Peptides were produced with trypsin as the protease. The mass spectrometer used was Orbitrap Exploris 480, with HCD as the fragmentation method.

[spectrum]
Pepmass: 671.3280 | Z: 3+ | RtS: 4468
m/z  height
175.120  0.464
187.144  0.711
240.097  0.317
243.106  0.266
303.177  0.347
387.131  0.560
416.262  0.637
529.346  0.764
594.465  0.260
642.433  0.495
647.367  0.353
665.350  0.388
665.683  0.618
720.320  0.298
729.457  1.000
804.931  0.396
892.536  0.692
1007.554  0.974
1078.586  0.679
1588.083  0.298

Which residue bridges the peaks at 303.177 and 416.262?
With a residue mass of 113.084, leucine or isoleucine (L/I) matches the gap of 113.085.

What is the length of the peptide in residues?
Length: 17 residues.

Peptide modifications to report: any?
Yes, the peptide carries oxidation on M3.

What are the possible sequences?
QQM(ox)AEDSKADYSLILQR [0.99]

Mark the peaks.
  175.120 y1
  303.177 y2
  416.262 y3
  529.346 y4
  642.433 y5
  729.457 y6
  892.536 y7
  1007.554 y8
  1078.586 y9
  647.367 y11^2
  804.931 y14^2
  240.097 b2-NH3
  387.131 b3-NH3

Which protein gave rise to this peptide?
Formin-binding protein 1 (Fnbp1, Q80TY0), residues 180 to 196.